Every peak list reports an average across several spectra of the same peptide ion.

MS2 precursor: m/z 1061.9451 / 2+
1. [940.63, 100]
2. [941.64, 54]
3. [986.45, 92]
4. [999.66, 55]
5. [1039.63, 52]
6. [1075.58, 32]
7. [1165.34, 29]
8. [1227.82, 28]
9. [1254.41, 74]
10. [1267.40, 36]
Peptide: [Dimethyl]-TLNSPSAAVAVS[Phospho]DDSES[Phospho]EK[Dimethyl]
How sure: 10%
Other possibilities: [Dimethyl]-TLNSPSAAVAVS[Phospho]DDS[Phospho]ESEK[Dimethyl] (confidence 10%); [Dimethyl]-TLNSPSAAVAVSDDS[Phospho]ES[Phospho]EK[Dimethyl] (confidence 5%); [Dimethyl]-TLNS[Phospho]PSAAVAVSDDSES[Phospho]EK[Dimethyl] (confidence 5%)
Annotated peaks under the best match:
1. [940.63, 100] (b10)
2. [941.64, 54] (b10 isotope)
3. [986.45, 92] (y8-H3PO4)
4. [999.66, 55] (?)
5. [1039.63, 52] (b11)
6. [1075.58, 32] (?)
7. [1165.34, 29] (y9-H2O)
8. [1227.82, 28] (?)
9. [1254.41, 74] (y10)
10. [1267.40, 36] (?)

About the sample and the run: Sample source (organism): Arabidopsis thaliana. Ions fragmented via CID. Low-resolution MS/MS; allow 0.5 m/z on fragment masses.